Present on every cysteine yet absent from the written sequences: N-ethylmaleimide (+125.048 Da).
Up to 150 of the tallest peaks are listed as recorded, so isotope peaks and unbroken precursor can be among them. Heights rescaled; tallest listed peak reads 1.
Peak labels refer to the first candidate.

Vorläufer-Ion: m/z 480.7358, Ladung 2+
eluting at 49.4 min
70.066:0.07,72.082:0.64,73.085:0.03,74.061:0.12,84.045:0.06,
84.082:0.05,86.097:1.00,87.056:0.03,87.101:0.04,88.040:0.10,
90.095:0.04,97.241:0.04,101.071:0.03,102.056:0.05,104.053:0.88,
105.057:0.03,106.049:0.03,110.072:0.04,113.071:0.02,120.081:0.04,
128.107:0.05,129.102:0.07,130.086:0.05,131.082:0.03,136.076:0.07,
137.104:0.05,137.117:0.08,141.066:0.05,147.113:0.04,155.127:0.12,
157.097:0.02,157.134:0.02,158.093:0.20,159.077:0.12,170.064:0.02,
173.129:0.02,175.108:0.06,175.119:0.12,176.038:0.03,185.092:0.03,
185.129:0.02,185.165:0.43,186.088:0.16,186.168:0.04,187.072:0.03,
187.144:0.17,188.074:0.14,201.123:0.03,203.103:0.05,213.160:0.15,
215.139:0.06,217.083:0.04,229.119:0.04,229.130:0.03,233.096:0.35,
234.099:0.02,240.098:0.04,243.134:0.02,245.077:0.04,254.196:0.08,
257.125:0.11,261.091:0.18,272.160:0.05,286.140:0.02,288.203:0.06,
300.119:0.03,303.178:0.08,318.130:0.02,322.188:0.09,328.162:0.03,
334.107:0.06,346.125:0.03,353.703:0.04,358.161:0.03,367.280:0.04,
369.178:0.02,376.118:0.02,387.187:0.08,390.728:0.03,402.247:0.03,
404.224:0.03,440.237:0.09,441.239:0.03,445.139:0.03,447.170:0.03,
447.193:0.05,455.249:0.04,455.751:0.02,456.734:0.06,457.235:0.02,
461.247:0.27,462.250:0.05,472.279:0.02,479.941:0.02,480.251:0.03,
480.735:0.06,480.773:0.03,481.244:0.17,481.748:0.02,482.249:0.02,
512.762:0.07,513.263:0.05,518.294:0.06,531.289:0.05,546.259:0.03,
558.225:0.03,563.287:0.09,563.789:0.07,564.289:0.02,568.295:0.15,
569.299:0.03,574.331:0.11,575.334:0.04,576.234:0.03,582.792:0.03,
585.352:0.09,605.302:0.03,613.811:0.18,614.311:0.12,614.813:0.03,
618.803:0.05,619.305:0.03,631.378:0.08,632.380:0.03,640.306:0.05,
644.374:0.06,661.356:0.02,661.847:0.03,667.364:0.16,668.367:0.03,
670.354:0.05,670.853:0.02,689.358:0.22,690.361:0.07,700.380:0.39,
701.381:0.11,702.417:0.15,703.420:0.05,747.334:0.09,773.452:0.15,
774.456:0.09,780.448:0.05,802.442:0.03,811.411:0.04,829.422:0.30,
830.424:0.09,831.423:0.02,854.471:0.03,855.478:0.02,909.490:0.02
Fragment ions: {"155.127": "y1 +K(+8)", "254.196": "y2 +V", "367.280": "y3 +L", "585.352": "y5 +SM", "700.380": "y6 +D", "829.422": "y7 +E", "261.091": "b2 +ME", "376.118": "b3 +D", "137.117": "y1-H2O", "811.411": "y7-H2O", "445.139": "b4-H2O", "233.096": "a2", "480.735": "precursor++", "334.107": "internal DSM", "447.193": "internal DSML", "72.082": "immonium V", "84.045": "immonium E-H2O", "86.097": "immonium L/I", "88.040": "immonium D", "102.056": "immonium E", "104.053": "immonium M", "73.085": "immonium V isotope", "87.101": "immonium L/I isotope", "105.057": "immonium M isotope", "234.099": "a2 isotope", "701.381": "y6 isotope", "830.424": "y7 isotope", "831.423": "y7 2nd isotope"}
ID: MEDSMLVK(+8)
Match confidence: secure
Also possible: nothing close
Mods: a heavy SILAC label on K8
Chemical formula: C33[13C]6H69N7[15N]2O14S2
Calculated mass: 959.4547 Da
Precursor error: +2.4 ppm
Matched intensity: 40%
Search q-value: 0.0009
Neutral mass: 959.457 Da

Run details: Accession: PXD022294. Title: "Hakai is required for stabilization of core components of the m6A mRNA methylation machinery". This sample is of Drosophila melanogaster origin. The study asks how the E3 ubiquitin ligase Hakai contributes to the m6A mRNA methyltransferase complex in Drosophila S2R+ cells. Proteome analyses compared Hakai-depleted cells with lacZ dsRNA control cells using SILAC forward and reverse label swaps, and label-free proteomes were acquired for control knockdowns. The sample: strain: S2R+; material: cells; silac mix: Hakai knockdown (heavy) vs lacZ control knockdown (light), forward. Protein cleavage by trypsin. Spectra were recorded on Q Exactive Plus using HCD fragmentation.